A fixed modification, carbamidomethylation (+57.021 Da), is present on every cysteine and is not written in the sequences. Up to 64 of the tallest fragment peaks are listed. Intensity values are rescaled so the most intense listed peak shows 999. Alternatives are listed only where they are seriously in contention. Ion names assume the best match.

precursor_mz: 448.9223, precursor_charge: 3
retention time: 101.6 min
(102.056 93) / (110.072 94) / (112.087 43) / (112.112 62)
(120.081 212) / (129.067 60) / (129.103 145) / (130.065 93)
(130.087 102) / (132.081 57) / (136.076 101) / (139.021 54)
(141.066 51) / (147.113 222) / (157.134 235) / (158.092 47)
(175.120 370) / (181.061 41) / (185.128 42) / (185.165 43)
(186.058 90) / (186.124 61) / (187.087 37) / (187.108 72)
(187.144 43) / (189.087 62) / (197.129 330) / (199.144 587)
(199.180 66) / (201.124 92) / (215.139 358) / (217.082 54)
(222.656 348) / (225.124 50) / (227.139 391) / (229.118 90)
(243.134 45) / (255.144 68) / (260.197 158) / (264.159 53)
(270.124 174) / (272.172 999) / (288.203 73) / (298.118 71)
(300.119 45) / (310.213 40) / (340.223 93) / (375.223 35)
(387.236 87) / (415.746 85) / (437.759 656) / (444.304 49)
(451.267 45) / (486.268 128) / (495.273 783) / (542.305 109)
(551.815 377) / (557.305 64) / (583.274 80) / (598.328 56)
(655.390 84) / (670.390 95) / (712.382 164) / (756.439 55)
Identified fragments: y1 = 175.120; y2 = 288.203; y3 = 444.304; y3++ = 222.656; y6++ = 387.236; y7++ = 437.759; y8++ = 495.273; y9++ = 551.815; b2 = 243.134; y1-NH3 = 158.092; y4-NH3 = 542.305; y5-NH3 = 655.390; y6-NH3 = 756.439; y8-H2O++ = 486.268; b2-H2O = 225.124; a1 = 102.056; a2 = 215.139; immonium R-NH3 = 112.087
Top candidate: ELIDTTLDRIR [0.65]; or EIIDTTLDRIR [0.35]
Leucine and isoleucine cannot be told apart here.
Precursor neutral mass: 1343.745 Da

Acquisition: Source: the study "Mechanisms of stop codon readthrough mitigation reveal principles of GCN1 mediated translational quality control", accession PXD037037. Organisms in this study: Caenorhabditis elegans and Homo sapiens. Protease: trypsin. Instrument: Q Exactive HF (fragmentation by HCD).